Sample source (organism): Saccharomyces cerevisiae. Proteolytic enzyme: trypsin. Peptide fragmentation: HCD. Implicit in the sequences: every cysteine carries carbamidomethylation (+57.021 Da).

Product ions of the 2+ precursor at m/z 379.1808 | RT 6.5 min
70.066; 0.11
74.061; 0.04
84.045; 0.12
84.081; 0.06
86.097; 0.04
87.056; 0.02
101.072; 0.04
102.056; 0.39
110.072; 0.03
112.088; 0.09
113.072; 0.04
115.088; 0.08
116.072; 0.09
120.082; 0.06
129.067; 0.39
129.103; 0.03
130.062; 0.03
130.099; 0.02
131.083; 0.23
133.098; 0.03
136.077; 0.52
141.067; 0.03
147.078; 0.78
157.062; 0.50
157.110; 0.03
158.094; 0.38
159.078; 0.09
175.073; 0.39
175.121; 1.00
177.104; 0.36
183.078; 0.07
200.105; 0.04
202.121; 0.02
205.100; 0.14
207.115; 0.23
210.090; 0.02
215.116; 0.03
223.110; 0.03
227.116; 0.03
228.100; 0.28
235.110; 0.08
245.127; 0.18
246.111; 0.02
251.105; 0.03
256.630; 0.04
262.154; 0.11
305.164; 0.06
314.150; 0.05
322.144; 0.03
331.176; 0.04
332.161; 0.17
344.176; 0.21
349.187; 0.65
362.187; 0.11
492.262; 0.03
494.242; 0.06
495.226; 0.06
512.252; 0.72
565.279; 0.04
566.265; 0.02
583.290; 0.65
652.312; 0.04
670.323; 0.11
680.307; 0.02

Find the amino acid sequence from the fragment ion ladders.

The precursor ion (m/z 379.1808, charge 2+) has a neutral mass of 756.347 Da.

From a start of water plus a proton (19.018), the y ions read from the C-terminal end:
y1 175.121: +156.103 = R
y2 262.154: +87.033 = S
y3 349.187: +87.033 = S
y4 512.252: +163.065 = Y
y5 583.290: +71.038 = A
y6 670.323: +87.033 = S
Mass difference, last y ion to MH+: 87.03 = S

Starting from a proton (1.007), the b series reads from the N-terminus:
b2 175.073: +174.066 = possibly S + S
b3 246.111: +71.038 = A

The peptide in the match is SSAYSSR, at 756.340 Da by calculation.

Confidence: secure, 99%
Peak annotations: 175.121 = y1 | 262.154 = y2 | 349.187 = y3 | 512.252 = y4 | 256.630 = y4++ | 583.290 = y5 | 670.323 = y6 | 175.073 = b2 | 246.111 = b3 | 157.110 = y1-H2O | 158.094 = y1-NH3 | 245.127 = y2-NH3 | 331.176 = y3-H2O | 332.161 = y3-NH3 | 494.242 = y4-H2O | 495.226 = y4-NH3 | 565.279 = y5-H2O | 566.265 = y5-NH3 | 652.312 = y6-H2O | 157.062 = b2-H2O | 228.100 = b3-H2O | 147.078 = a2 | 131.083 = internal SA-CO | 141.067 = internal SA-H2O | 159.078 = internal SA | 207.115 = internal AY-CO | 223.110 = internal YS-CO | 235.110 = internal AY | 251.105 = internal YS | 322.144 = internal SAY | 112.088 = imm. R-NH3 | 136.077 = imm. Y